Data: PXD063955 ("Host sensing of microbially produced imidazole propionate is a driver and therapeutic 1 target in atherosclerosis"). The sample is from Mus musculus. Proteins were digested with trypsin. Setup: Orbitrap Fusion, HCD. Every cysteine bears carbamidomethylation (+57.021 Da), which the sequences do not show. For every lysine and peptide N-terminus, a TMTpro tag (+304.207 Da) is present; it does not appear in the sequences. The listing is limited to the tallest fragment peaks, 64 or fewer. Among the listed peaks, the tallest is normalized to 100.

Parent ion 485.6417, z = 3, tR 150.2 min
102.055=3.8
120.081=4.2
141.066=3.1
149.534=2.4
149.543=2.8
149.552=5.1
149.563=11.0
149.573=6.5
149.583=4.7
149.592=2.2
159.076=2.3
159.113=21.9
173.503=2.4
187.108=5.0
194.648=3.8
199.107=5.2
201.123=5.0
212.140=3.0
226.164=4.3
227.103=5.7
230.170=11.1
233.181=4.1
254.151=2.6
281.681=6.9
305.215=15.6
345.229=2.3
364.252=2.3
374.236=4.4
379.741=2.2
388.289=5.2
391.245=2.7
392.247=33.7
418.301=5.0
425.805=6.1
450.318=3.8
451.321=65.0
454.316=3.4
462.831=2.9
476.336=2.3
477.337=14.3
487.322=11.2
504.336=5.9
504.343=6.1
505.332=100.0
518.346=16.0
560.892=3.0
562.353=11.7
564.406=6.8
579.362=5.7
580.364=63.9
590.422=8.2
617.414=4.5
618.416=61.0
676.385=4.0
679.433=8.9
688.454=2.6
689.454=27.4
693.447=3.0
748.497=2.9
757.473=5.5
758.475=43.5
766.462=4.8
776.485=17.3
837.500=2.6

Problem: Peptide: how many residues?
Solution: Peptide length = 8 residues.

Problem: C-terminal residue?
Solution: Lysine, symbol K.

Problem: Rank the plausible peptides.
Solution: SLIASVEK
Match probability: 0.99

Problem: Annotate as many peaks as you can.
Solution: b2 505.332, y1 451.321, y2 580.364, b3 618.416, b5-H2O 758.475, b1 392.247, b4 689.454, int SV-CO 159.113, b5 776.485, intact tag 305.215, a2 477.337, y2-H2O 562.353, b2-H2O 487.322, y3 679.433, a3 590.422, y2-H2O(2+) 281.681, int SV 187.108, y4 766.462, y1(2+) 226.164, E immonium 102.055, int AS-H2O 141.066, y5 837.500, int AS 159.076, a1 364.252

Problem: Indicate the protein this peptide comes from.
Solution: Cullin-4B (Cul4b, A2A432), residues 496 to 503.